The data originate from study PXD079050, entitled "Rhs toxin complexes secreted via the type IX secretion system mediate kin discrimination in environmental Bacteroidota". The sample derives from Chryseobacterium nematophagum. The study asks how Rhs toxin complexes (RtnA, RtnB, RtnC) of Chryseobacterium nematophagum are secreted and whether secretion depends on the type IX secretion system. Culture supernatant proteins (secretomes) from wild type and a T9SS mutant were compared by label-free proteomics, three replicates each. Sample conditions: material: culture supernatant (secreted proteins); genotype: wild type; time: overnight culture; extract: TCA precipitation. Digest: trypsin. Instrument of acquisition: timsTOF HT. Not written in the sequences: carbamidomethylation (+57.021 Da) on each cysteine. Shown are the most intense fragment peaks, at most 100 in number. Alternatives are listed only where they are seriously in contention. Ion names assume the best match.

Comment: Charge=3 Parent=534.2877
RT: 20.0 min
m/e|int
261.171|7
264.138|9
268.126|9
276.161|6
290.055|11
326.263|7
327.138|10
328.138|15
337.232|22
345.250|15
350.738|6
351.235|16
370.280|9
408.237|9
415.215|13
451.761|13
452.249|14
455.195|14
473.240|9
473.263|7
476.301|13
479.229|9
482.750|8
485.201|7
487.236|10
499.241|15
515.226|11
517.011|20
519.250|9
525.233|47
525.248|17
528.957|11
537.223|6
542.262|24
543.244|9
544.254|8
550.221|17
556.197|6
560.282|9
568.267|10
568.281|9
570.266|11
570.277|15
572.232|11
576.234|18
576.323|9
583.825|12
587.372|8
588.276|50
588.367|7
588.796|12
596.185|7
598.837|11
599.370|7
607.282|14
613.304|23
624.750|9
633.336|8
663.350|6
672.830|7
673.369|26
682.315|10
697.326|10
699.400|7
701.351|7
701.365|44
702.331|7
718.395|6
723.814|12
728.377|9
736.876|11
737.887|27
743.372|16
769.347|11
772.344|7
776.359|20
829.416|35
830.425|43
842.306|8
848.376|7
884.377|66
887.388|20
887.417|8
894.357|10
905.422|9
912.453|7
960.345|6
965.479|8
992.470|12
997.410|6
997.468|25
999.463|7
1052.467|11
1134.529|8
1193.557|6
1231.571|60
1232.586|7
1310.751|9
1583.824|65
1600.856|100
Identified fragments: 276.161 y2+ +TR, 519.250 y4+ +NE, 682.315 y5+ +Y, 769.347 y6+ +S, 884.377 y7+ +D, 997.468 y8+ +L, 499.241 y8++, 1134.529 y9+ +H, 1231.571 y10+ +P, 672.830 y11++ +L, 736.876 y12++ +K, 370.280 b3+ +KKL, 663.350 b11++, 607.282 y10-H2O++, 587.372 b5-NH3+, 408.237 b7-NH3++, 451.761 b8-NH3++
Possible peptides:
#1 KKLPHLDSYNETR (prob. 99%)
Chemical formula: C70H113N21O22
Precursor error: +2.7 ppm
Matched intensity: 19%
Bonds covered: 10 of 12
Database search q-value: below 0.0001
Observed mass: 1599.841 Da